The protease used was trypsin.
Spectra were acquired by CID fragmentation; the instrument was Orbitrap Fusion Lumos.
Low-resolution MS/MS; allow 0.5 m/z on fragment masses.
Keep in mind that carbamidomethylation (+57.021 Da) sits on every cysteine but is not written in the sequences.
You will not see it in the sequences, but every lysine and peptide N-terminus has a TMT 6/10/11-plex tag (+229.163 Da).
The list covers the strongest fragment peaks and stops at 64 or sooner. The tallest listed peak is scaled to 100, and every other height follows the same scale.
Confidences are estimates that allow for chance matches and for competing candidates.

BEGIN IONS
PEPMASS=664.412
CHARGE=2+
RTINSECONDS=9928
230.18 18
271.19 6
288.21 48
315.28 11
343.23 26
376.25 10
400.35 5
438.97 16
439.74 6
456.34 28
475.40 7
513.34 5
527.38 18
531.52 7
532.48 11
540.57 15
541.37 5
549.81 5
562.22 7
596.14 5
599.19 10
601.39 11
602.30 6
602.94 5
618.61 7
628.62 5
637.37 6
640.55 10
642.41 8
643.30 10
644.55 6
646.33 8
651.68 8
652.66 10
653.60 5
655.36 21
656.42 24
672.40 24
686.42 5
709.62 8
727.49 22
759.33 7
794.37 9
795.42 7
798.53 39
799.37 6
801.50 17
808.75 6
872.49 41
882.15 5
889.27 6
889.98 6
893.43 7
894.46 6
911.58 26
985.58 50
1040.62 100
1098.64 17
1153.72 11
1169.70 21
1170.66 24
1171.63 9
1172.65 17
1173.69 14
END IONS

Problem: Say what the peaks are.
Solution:
* 288.21 = y2
* 601.39 = y5
* 672.40 = y6
* 801.50 = y7
* 872.49 = y8
* 985.58 = y9
* 343.23 = b1
* 456.34 = b2
* 527.38 = b3
* 656.42 = b4
* 727.49 = b5
* 798.53 = b6
* 911.58 = b7
* 1040.62 = b8
* 1153.72 = b9
* 271.19 = y2-NH3
* 513.34 = y4-NH3
* 315.28 = a1
* 799.37 = b6 13C

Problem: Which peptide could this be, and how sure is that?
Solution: LLAEAALELR
Probability correct: 99%

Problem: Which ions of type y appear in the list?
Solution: y2, y5, y6, y7, y8 and y9.

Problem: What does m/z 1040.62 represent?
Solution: m/z 1040.62 is labelled b8, which refers to the first 8 residues (LLAEAALE), charge 1+.

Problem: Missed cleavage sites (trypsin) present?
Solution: Missed cleavages: none.

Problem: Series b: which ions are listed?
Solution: b1, b2, b3, b4, b5, b6, b7, b8 and b9.